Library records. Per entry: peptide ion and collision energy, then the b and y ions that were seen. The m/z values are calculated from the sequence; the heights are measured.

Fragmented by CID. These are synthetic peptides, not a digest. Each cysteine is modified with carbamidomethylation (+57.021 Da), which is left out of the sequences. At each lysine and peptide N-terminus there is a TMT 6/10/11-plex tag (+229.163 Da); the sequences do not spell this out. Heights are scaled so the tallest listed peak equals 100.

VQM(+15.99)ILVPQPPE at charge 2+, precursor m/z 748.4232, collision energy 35
245.1132 5 y2
342.1660 49 y3
567.2773 68 y5
666.3457 6 y6
717.4167 2 b4
830.5007 5 b5
929.5692 100 b6
1154.6805 32 b8

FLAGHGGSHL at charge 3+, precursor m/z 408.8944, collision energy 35
132.1019 4 y1
269.1608 4 y2
304.1510 16 y6²⁺
332.6617 6 y7²⁺
356.1928 100 y3
368.1803 1 y8²⁺
377.2386 3 b1
378.2237 24 b5²⁺
435.2452 4 b7²⁺
470.2358 47 y5
478.7612 10 b8²⁺
490.3227 6 b2
547.2906 53 b9²⁺
561.3598 8 b3
607.2947 2 y6
618.3813 37 b4
664.3162 2 y7
956.5151 1 b8

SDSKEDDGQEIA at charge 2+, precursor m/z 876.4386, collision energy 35
317.2022 1 b1
432.2292 12 b2
517.2617 3 y5
519.2612 2 b3
560.7980 23 b6²⁺
617.3116 5 y9²⁺
618.3114 70 b7²⁺
632.2886 1 y6
646.8221 3 b8²⁺
660.8276 1 y10²⁺
710.8514 15 b9²⁺
718.3411 2 y11²⁺
747.3156 4 y7
775.3727 59 b10²⁺
831.9148 100 b11²⁺
1005.5617 2 b5
1120.5886 4 b6
1235.6156 6 b7
1320.6481 10 y10
1420.6957 1 b9

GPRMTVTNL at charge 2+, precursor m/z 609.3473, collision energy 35
246.1448 2 y2
287.1917 2 b1
347.1925 2 y3
386.7205 3 b5²⁺
436.2547 3 b6²⁺
486.7785 11 b7²⁺
540.3455 2 b3
543.8000 100 b8²⁺
772.4337 2 b5
871.5021 8 b6
931.5030 3 y8
972.5498 6 b7
1086.5928 2 b8

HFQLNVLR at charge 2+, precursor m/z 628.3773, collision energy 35
288.2030 4 y2
307.7029 2 y5²⁺
367.2291 37 b1
378.2237 11 b4²⁺
387.2714 5 y3
435.2452 78 b5²⁺
484.7794 62 b6²⁺
501.3144 9 y4
514.2975 20 b2
541.3214 6 b7²⁺
642.3561 21 b3
742.4570 30 y6
755.4402 16 b4
869.4831 24 b5
889.5254 100 y7
968.5515 36 b6
1081.6356 44 b7

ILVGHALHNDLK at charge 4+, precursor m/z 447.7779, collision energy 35
343.2543 3 b1
357.5606 4 b8³⁺
359.7185 2 y4²⁺
375.2472 11 b5²⁺
376.2757 36 y1
392.8944 9 y8³⁺
395.5749 15 b9³⁺
410.7657 5 b6²⁺
411.9016 6 y9³⁺
428.2479 18 y5²⁺
433.9172 100 b10³⁺
456.3383 11 b2
467.3078 4 b7²⁺
471.6119 9 b11³⁺
484.7899 4 y6²⁺
489.3598 20 y2
520.3085 13 y7²⁺
535.8372 14 b8²⁺
555.4067 3 b3
588.8380 2 y8²⁺
592.8587 1 b9²⁺
604.3867 5 y3
612.4282 8 b4
617.3487 8 y9²⁺
650.3722 8 b10²⁺
718.4297 1 y4
933.6083 2 b7

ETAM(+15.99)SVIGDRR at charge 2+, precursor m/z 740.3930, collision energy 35
331.2201 68 y2
359.2128 13 b1
460.2605 4 b2
503.2685 2 y4
531.2976 4 b3
561.2902 9 y10²⁺
616.3525 2 y5
653.3372 21 b10²⁺
678.3330 30 b4
802.4530 2 y7
864.4334 4 b6
977.5175 6 b7
1121.5731 6 y10
1149.5659 100 b9
1305.6670 38 b10

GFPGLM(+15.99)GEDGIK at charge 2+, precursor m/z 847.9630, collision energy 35
287.1917 6 b1
376.2757 17 y1
434.2601 31 b2
489.3598 2 y2
546.3813 100 y3
588.3343 3 b4
631.3366 16 y10²⁺
661.4082 11 y4
701.4184 10 b5
790.4508 1 y5
905.4752 1 b7
994.5077 4 y7
1034.5178 7 b8
1149.5448 49 b9
1164.6132 2 y9
1206.5663 2 b10
1261.6660 28 y10
1319.6503 7 b11
1408.7344 1 y11

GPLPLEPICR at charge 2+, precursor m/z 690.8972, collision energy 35
287.1917 14 b1
335.1496 2 y2
384.2444 4 b2
497.3285 38 b3
545.2864 93 y4
594.3813 2 b4
674.3290 2 y5
707.4653 20 b5
787.4131 4 y6
836.5079 100 b6
884.4658 55 y7
933.5607 2 b7
997.5499 3 y8
1046.6448 12 b8
1094.6027 26 y9
1206.6754 9 b9

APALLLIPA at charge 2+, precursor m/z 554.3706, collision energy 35
187.1077 35 y2
300.1918 1 y3
301.2073 1 b1
469.2972 4 b3
695.4653 3 b5
808.5494 7 b6
921.6335 100 b7

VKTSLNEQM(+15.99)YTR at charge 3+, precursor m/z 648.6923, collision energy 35
437.7917 33 b4²⁺
551.3552 33 b6²⁺
615.8765 100 b7²⁺
679.9058 33 b8²⁺

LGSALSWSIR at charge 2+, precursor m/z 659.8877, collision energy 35
288.2030 8 y2
343.2543 39 b1
375.2350 5 y3
400.2757 12 b2
416.7374 2 y7²⁺
460.2534 2 y8²⁺
487.3078 18 b3
488.7642 5 y9²⁺
558.3448 31 b4
561.3143 12 y4
648.3464 19 y5
671.4290 30 b5
758.4610 38 b6
761.4304 18 y6
832.4676 16 y7
919.4996 19 y8
944.5403 19 b7
976.5211 100 y9
1031.5723 38 b8
1144.6564 18 b9

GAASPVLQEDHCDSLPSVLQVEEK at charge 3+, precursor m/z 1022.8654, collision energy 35
358.2288 1 b2
376.2757 6 y1
429.2659 2 b3
487.7896 1 y6²⁺
505.3183 9 y2
516.2979 6 b4
613.3507 2 b5
629.3662 3 y9²⁺
634.3609 10 y3
667.8488 13 b11²⁺
712.4191 11 b6
733.4293 9 y4
747.8641 13 b12²⁺
805.3775 47 b13²⁺
825.5032 7 b7
848.8936 24 b14²⁺
861.4879 12 y5
866.9531 2 y13²⁺
905.4356 40 b15²⁺
935.4825 12 y14²⁺
953.5618 11 b8
974.5720 23 y6
992.9960 7 y15²⁺
997.4780 5 b17²⁺
1047.0122 3 b18²⁺
1057.5173 1 y16²⁺
1073.6404 6 y7
1082.6044 15 b9
1103.5542 9 b19²⁺
1121.5466 3 y17²⁺
1160.6724 7 y8
1167.5835 11 b20²⁺
1178.0886 3 y18²⁺
1197.6312 22 b10
1217.1177 3 b21²⁺
1257.7252 100 y9
1276.1492 3 y20²⁺
1281.6390 6 b22²⁺
1334.6902 2 b11
1346.1603 7 b23²⁺
1355.1838 2 y22²⁺
1370.8092 5 y10
1457.8413 13 y11
1572.8682 4 y12
1609.7478 3 b13
1732.8989 2 y13
1809.8639 2 b15